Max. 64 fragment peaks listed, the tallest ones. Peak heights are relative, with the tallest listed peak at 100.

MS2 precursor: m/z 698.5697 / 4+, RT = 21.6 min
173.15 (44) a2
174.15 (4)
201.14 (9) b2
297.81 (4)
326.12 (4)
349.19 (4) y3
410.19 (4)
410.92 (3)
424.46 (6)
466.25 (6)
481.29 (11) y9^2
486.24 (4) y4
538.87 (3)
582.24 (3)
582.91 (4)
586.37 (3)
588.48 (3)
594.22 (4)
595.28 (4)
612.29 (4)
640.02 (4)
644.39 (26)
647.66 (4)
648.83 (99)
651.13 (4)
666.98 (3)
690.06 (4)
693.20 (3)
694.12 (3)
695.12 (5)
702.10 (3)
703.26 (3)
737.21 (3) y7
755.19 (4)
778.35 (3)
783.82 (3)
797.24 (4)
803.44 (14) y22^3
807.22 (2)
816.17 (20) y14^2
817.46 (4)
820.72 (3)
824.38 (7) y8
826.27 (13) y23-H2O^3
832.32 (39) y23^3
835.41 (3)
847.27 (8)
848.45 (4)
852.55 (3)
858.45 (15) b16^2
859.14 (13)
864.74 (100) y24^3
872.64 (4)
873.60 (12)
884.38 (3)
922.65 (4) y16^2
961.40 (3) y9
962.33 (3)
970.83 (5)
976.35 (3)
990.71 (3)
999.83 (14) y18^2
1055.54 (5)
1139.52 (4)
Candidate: SLPSGSHQGPVIY[+79.9663]AQLDHSGGHHSDK (98%)
Modifications: phosphorylation on Y13
Theoretical neutral mass: 2790.2511 Da
Matched intensity: 49%
Cleavages seen: 12 of 25
Protein match: Myelin protein zero-like protein 1 (MPZL1, O95297)
Protein positions: 229-254
Taxon: Homo sapiens
Stretches of unproven order: S1-L2, G5-Q8, G9-P10, V11-I12, Y13-L16, G20-H22, S24-K26

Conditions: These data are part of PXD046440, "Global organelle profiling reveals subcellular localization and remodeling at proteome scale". Organisms in this study: Homo sapiens and Human coronavirus OC43. Sample conditions: strain: HEK293; material: cells. Peptides were produced with trypsin as the protease. Note that the data were acquired on Orbitrap Fusion Lumos with HCD fragmentation. Expect fragment mass errors of up to 0.5 m/z.